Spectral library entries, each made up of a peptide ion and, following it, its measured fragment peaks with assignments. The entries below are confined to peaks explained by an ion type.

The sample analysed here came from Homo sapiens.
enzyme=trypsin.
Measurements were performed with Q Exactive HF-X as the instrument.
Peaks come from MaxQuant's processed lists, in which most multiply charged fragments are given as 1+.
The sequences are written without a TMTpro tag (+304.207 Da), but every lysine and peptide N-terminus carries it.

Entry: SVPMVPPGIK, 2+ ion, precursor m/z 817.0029
MZ=491.315; int=999; ion=b2
MZ=392.246; int=922; ion=b1
MZ=719.409; int=688; ion=b4
MZ=718.478; int=605; ion=y4
MZ=451.320; int=392; ion=y1
MZ=621.426; int=355; ion=y3
MZ=463.320; int=317; ion=a2
MZ=473.304; int=232; ion=b2-H2O
MZ=691.414; int=196; ion=a4
MZ=1142.694; int=161; ion=y8
MZ=305.214; int=120; ion=cleaved tag
MZ=229.101; int=116; ion=int PM
MZ=328.169; int=86; ion=int VPM
MZ=364.251; int=83; ion=a1
MZ=914.601; int=75; ion=y6
MZ=564.404; int=75; ion=y2
MZ=365.218; int=62; ion=int PPGI
MZ=588.369; int=57; ion=b3
MZ=201.106; int=35; ion=int PM-CO
MZ=425.222; int=34; ion=int PMVP
MZ=197.129; int=30; ion=int VP
MZ=252.134; int=29; ion=int PPG
MZ=169.133; int=16; ion=int VP-CO
MZ=195.112; int=15; ion=int PP
MZ=579.295; int=12; ion=int PMVPPG
MZ=915.538; int=11; ion=b6
MZ=155.081; int=11; ion=int PG
Match confidence: very high, 99%

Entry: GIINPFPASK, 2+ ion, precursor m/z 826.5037
MZ=706.443; int=999; ion=y4
MZ=475.321; int=880; ion=b2
MZ=702.448; int=692; ion=b4
MZ=1651.999; int=655; ion=prec
MZ=362.236; int=475; ion=b1
MZ=950.564; int=415; ion=y6
MZ=451.320; int=400; ion=y1
MZ=588.405; int=339; ion=b3
MZ=447.326; int=317; ion=a2
MZ=305.214; int=305; ion=cleaved tag
MZ=538.353; int=206; ion=y2
MZ=946.570; int=199; ion=b6
MZ=918.576; int=137; ion=a6
MZ=120.081; int=136; ion=immonium F
MZ=1064.607; int=99; ion=y7
MZ=853.512; int=90; ion=y5
MZ=799.500; int=88; ion=b5
MZ=674.454; int=70; ion=a4
MZ=560.411; int=67; ion=a3
MZ=609.390; int=58; ion=y3
MZ=217.134; int=48; ion=int PF-CO
MZ=245.128; int=48; ion=int PF
MZ=359.172; int=47; ion=int NPF
MZ=688.432; int=40; ion=y4-H2O
MZ=228.134; int=39; ion=int IN
MZ=212.103; int=31; ion=int NP
MZ=169.097; int=28; ion=int PA
MZ=932.556; int=27; ion=y6-H2O
MZ=1114.660; int=27; ion=b8
MZ=1177.692; int=27; ion=y8
MZ=817.994; int=25; ion=prec-NH3++
Match confidence: very high, 99%

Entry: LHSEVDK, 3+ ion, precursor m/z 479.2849
MZ=110.072; int=999; ion=immonium H
MZ=418.299; int=776; ion=b1
MZ=555.358; int=535; ion=b2
MZ=566.348; int=331; ion=y2
MZ=624.379; int=314; ion=b3-H2O
MZ=642.390; int=250; ion=b3
MZ=451.321; int=237; ion=y1
MZ=527.363; int=225; ion=a2
MZ=305.214; int=184; ion=cleaved tag
MZ=771.433; int=171; ion=b4
MZ=390.304; int=167; ion=a1
MZ=753.422; int=146; ion=b4-H2O
MZ=665.417; int=146; ion=y3
MZ=614.395; int=102; ion=a3
MZ=217.082; int=97; ion=int SE
MZ=189.087; int=82; ion=int SE-CO
MZ=743.438; int=80; ion=a4
MZ=881.492; int=59; ion=y5
MZ=225.098; int=41; ion=int HS
MZ=794.460; int=34; ion=y4
MZ=985.528; int=29; ion=b6
MZ=776.448; int=26; ion=y4-H2O
MZ=509.778; int=23; ion=y6++
MZ=967.517; int=21; ion=b6-H2O
MZ=354.141; int=17; ion=int HSE
MZ=199.071; int=15; ion=int SE-H2O
MZ=500.774; int=13; ion=y6-H2O++
MZ=207.088; int=13; ion=int HS-H2O
Match confidence: very high, 99%

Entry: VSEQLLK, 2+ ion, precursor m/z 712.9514
MZ=451.321; int=999; ion=y1
MZ=1424.896; int=737; ion=prec
MZ=404.284; int=664; ion=b1
MZ=748.416; int=622; ion=b4
MZ=305.215; int=591; ion=cleaved tag
MZ=861.503; int=590; ion=b5
MZ=564.406; int=416; ion=y2
MZ=376.288; int=327; ion=a1
MZ=974.585; int=309; ion=b6
MZ=1021.623; int=247; ion=y6
MZ=620.359; int=227; ion=b3
MZ=677.490; int=184; ion=y3
MZ=491.316; int=150; ion=b2
MZ=345.141; int=128; ion=int SEQ
MZ=805.550; int=107; ion=y4
MZ=833.510; int=100; ion=a5
MZ=458.224; int=87; ion=int SEQL
MZ=720.425; int=78; ion=a4
MZ=788.520; int=68; ion=y4-NH3
MZ=592.364; int=68; ion=a3
MZ=934.591; int=63; ion=y5
MZ=946.588; int=49; ion=a6
MZ=703.947; int=34; ion=prec-H2O++
MZ=602.347; int=30; ion=b3-H2O
MZ=730.405; int=29; ion=b4-H2O
Match confidence: very high, 99%

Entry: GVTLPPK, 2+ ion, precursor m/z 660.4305
MZ=645.427; int=999; ion=y3
MZ=451.321; int=535; ion=y1
MZ=562.353; int=457; ion=b3
MZ=675.438; int=395; ion=b4
MZ=548.374; int=289; ion=y2
MZ=461.305; int=208; ion=b2
MZ=305.214; int=207; ion=cleaved tag
MZ=1319.865; int=193; ion=prec
MZ=362.236; int=184; ion=b1
MZ=647.443; int=156; ion=a4
MZ=657.427; int=116; ion=b4-H2O
MZ=544.343; int=111; ion=b3-H2O
MZ=433.310; int=79; ion=a2
MZ=758.511; int=49; ion=y4
MZ=627.417; int=38; ion=y3-H2O
MZ=534.358; int=33; ion=a3
MZ=772.490; int=15; ion=b5
MZ=859.559; int=14; ion=y5
Match confidence: very high, 99%